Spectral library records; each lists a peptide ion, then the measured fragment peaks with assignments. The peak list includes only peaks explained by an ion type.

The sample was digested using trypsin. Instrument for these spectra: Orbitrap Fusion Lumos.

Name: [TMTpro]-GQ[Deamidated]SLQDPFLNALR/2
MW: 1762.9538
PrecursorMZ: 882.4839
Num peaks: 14
305.215 101 tag ion
359.240 47 y3
360.155 25 internal-DPF
362.236 34 b1
463.284 26 a2
578.316 49 b3
691.393 55 b4
813.465 66 y7-NH3
830.486 999 y7
873.476 31 parent-H2O^2
934.479 319 b6
1073.579 29 y9
1186.658 41 y10
1273.681 66 y11
Reliability: high

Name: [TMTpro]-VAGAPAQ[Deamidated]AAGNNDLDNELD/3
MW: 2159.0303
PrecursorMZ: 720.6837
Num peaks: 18
230.077 41 internal-ND
244.093 20 internal-NE
247.128 65 y2
298.139 246 internal-PAQ[Deamidated]
305.214 42 tag ion
359.120 42 internal-DNE
369.177 58 internal-APAQ[Deamidated]
401.140 36 internal-GNND
404.282 170 b1
475.321 70 b2
532.340 164 b3
603.377 999 b4
700.433 19 b5
771.466 145 b6
872.512 19 a7
900.513 104 b7
971.547 81 b8
1042.585 67 b9
Reliability: high

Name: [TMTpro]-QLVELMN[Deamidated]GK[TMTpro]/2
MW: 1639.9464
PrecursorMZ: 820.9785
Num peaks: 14
305.214 331 tag ion
433.274 607 b1
451.318 560 y1
508.338 999 y2
546.356 417 b2
623.369 351 y3
645.425 456 b3
754.408 227 y4
774.469 464 b4
867.491 250 y5
887.548 297 b5
1018.593 208 b6
1133.615 406 b7
1208.676 267 y8
Reliability: high

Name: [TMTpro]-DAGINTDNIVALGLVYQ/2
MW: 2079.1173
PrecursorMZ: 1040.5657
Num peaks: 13
147.076 267 y1
270.181 148 internal-GLV
310.139 645 y2
341.219 148 internal-VALG
548.298 143 b3
661.383 537 b4
775.423 381 b5
991.503 460 b7
1105.544 999 b8
1190.631 189 a9
1218.623 603 b9
1317.691 420 b10
1388.723 179 b11
Reliability: high

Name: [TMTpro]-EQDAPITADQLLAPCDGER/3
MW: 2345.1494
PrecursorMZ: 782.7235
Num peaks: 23
288.119 75 internal-TAD
294.181 152 internal-PIT-H2O
305.214 226 tag ion
312.191 73 internal-PIT
361.182 273 y3
416.178 45 internal-TADQ
434.257 71 b1
498.255 74 internal-PITAD
626.312 51 internal-PITADQ
676.270 431 y6
677.342 336 b3
747.307 444 y7
748.379 999 b4
845.435 45 b5
860.391 379 y8
958.515 278 b6
973.475 125 y9
1059.567 61 b7
1101.540 57 y10
1130.605 38 b8
1216.570 57 y11
1245.630 67 b9
1287.608 40 y12
Reliability: high